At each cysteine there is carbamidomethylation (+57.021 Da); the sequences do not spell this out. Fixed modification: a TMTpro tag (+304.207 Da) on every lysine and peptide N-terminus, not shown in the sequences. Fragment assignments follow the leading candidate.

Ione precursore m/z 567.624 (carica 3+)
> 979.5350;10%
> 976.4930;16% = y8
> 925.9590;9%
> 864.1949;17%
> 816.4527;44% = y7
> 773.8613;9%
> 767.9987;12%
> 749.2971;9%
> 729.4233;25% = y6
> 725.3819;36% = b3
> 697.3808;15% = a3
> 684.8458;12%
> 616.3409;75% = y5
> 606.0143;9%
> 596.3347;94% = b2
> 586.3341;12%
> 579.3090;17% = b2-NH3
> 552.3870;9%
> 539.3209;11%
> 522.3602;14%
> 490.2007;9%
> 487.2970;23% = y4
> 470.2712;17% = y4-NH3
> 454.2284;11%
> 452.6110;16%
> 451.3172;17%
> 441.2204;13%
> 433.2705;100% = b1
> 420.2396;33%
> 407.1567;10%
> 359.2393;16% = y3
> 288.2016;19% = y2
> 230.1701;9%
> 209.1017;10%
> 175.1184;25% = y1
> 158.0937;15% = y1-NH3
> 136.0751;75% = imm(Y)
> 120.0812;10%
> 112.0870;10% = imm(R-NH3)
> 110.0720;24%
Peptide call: QYECSLEQALR, near certain
Formula: C66[13C]7H118N18[15N]2O24S; Calculated monoisotopic mass: 1699.8524 Da; Explained intensity: 68%; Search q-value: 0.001; Protein: Protein phosphatase Slingshot homolog 3 (SSH3, Q8TE77); Residues: 431-441; Taxon: Homo sapiens; Order not shown by the fragments: none

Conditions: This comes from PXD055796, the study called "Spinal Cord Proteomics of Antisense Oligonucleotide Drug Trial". Organism: Homo sapiens. Sample conditions: run type: fraction series; material: spinal cord tissue; extract: high-pH reversed-phase peptide fraction; fraction: 56. For digestion, trypsin was used. Measured on Orbitrap Astral (HCD).